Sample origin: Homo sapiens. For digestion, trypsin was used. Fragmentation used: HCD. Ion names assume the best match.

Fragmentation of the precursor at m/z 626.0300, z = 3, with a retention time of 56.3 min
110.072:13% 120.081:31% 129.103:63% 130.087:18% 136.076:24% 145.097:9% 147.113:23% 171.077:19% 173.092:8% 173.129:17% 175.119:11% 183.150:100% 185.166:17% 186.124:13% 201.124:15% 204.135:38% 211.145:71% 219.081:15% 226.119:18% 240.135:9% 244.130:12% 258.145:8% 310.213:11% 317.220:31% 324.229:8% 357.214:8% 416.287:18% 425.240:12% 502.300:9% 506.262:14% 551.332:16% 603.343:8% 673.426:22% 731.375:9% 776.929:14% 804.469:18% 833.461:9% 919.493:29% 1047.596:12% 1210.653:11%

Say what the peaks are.
129.103 → y1-H2O
130.087 → y1-NH3
136.076 → imm Y
147.113 → y1
173.129 → int. TV-CO
183.150 → a2
186.124 → y2-H2O
201.124 → int. TV
204.135 → y2
211.145 → b2
240.135 → int. GTV-H2O
244.130 → int. DK
258.145 → int. GTV
310.213 → int. PIV
317.220 → y3
324.229 → b3
357.214 → int. GTVV
416.287 → y4
425.240 → int. PIVD
506.262 → int. VDKY
673.426 → y7
776.929 → y14++
804.469 → y8
833.461 → y15++
919.493 → y9
1047.596 → y10
1210.653 → y11

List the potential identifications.
LPIVDKYKDMGTVVLGK
Posterior probability: 90%
Other contenders: none

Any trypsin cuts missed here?
The sequence shows 2: after K6 and K8.

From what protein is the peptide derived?
Eukaryotic peptide chain release factor GTP-binding subunit ERF3B (GSPT2, Q8IYD1), residues 433 to 449 (not unique: other genes encoding it, 1).